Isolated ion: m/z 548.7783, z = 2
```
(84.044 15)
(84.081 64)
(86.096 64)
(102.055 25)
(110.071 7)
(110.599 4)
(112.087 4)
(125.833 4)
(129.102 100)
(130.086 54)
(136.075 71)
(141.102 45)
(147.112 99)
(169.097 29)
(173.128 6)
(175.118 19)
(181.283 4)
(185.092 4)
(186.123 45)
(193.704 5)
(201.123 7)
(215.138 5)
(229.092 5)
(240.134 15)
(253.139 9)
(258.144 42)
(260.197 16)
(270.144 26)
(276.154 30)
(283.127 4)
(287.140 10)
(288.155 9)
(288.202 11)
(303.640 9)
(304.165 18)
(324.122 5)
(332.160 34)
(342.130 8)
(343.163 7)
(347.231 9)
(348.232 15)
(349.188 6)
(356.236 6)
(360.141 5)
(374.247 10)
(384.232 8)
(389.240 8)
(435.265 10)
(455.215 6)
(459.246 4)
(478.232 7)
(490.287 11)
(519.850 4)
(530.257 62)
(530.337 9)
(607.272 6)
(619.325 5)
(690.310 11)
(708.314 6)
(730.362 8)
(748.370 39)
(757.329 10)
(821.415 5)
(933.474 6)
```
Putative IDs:
#1 YK[Carbamidomethyl]EETIEK, 90%
Intensity explained: 60%
Cleavages seen: 7 of 7
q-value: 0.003
Source protein: Large ribosomal subunit protein uL24 (RPL26, P61254)
Observed mass: 1095.542 Da
Stretches of unproven order: none
Peak annotations: 147.11 -> y1; 276.15 -> y2; 389.24 -> y3; 490.29 -> y4; 619.33 -> y5; 748.37 -> y6; 933.47 -> y7; 349.19 -> b2; 478.23 -> b3; 607.27 -> b4; 708.31 -> b5; 821.42 -> b6; 129.10 -> y1-H2O; 130.09 -> y1-NH3; 258.14 -> y2-H2O; 730.36 -> y6-H2O; 332.16 -> b2-NH3; 690.31 -> b5-H2O; 215.14 -> int(TI); 342.13 -> int(EET-H2O); 360.14 -> int(EET); 84.04 -> imm(E-H2O); 84.08 -> imm(K-NH3); 86.10 -> imm(L/I); 102.06 -> imm(E); 136.08 -> imm(Y)

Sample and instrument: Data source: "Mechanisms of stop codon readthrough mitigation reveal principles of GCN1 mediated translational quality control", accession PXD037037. Organisms in this study: Caenorhabditis elegans and Homo sapiens. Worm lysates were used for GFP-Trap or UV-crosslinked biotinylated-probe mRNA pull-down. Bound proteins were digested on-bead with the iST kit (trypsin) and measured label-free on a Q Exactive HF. Peptides were generated by digestion with trypsin. Spectra were acquired by HCD fragmentation; the instrument was Q Exactive HF.